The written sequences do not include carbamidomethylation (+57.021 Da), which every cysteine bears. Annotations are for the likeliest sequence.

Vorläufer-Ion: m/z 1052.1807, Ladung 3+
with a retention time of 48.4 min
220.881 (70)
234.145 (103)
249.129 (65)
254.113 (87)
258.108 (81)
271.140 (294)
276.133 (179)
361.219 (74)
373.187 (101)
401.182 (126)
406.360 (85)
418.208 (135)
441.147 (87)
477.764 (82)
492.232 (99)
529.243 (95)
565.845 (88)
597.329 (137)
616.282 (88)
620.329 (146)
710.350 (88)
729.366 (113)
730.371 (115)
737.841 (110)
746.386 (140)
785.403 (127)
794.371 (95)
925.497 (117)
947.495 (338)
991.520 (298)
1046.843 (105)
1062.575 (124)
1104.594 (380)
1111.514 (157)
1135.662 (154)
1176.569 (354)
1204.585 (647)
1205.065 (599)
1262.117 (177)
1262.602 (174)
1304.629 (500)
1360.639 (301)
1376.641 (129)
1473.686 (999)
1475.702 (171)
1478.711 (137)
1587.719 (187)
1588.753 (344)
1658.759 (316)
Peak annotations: 234.145 (y2+), 492.232 (y4+), 620.329 (y5+), 1376.641 (y12+), 1473.686 (y13+), 1587.719 (y14+), 794.371 (y14++), 1658.759 (y15+), 1204.585 (y22++), 1304.629 (y24++), 271.140 (b3+), 418.208 (b4+), 746.386 (b7+), 254.113 (b3-NH3+), 401.182 (b4-NH3+), 529.243 (b5-NH3+), 616.282 (b6-NH3+), 729.366 (b7-NH3+), 785.403 (b8-H2O+), 1478.711 (b14-NH3+), 276.133 (FQ internal), 730.371 (b7-NH3+ M+1)
Sequence: QAAFQSLGPFISTFANPSSSGQYFKEESK selected as M+1 (fairly high, 90%)
Modified residues: none
Chemical formula: C143H209N35O46
Theoretical neutral mass: 3152.5091 Da
Share of listed intensity explained: 50%
Cleavages seen: 11 of 28
Source protein: Serine/threonine-protein phosphatase 4 regulatory subunit 1 (PPP4R1, Q8TF05)
Protein positions: 309-337
Taxon: Homo sapiens
Residues whose order the peaks leave open: Q1-A3, S6-L7, G8-F14, S18-F24, S28-K29

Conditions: Organism: Homo sapiens. Experimental condition: run type: fraction series; strain: MHCC97H; material: cells; health: hepatocellular carcinoma; method: Q Exactive, data-dependent LC-MS/MS; fraction: fraction 18. Fragment ions were generated by HCD.